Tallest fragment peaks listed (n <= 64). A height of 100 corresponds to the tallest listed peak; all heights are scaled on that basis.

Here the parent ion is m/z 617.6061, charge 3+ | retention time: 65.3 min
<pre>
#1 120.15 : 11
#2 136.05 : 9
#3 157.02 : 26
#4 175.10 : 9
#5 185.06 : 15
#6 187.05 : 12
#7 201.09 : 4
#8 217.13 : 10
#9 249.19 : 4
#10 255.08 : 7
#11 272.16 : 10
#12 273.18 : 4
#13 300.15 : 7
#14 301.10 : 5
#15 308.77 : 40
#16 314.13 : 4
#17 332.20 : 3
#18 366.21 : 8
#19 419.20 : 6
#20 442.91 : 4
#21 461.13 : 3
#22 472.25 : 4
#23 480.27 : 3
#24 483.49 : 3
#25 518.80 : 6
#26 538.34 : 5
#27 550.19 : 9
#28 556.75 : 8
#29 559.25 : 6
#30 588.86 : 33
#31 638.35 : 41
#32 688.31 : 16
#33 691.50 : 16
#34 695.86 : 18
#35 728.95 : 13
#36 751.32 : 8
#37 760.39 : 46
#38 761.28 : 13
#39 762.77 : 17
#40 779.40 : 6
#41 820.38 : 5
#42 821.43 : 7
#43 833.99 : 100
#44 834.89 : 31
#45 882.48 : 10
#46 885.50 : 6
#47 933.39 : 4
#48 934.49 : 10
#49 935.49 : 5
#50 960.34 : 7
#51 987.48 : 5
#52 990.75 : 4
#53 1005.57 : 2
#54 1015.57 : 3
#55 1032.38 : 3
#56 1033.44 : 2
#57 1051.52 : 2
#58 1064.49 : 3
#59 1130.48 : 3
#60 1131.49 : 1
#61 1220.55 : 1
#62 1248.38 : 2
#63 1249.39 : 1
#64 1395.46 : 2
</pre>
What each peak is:
175.10 → y1
272.16 → y2
419.20 → y3
550.19 → y4
1032.38 → y8
638.35 → y10++
695.86 → y11++
760.39 → y12++
833.99 → y13++
882.48 → y14++
588.86 → y14+++
185.06 → b2
332.20 → b3
461.13 → b4
255.08 → y2-NH3
751.32 → y12-H2O++
314.13 → b3-H2O
157.02 → a2 or y1-H2O
120.15 → imm(F)
136.05 → imm(Y)
1033.44 → y8 iso1
Possible identities:
#1 SPFEDSRGYMMMFPR - confident
PTMs: none
Error: +0.8 ppm
Share of listed intensity explained: 54%
Bond coverage: 10 of 14
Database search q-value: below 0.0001
Protein match: Insulin receptor substrate 4 (Irs4, Q9Z0Y7)
Location: 707-721
Neutral mass: 1849.796 Da

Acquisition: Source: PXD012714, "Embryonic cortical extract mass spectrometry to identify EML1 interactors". The sample is from Mus musculus. Recorded for this sample: strain: Swiss; material: embryonic cerebral cortex lysate; time: embryonic day 13.5; extract: Strep-Tactin pull-down, on-bead tryptic digest. Protease: trypsin. Setup: Orbitrap Fusion, HCD. The fragment scans are low resolution (about ±0.5 m/z).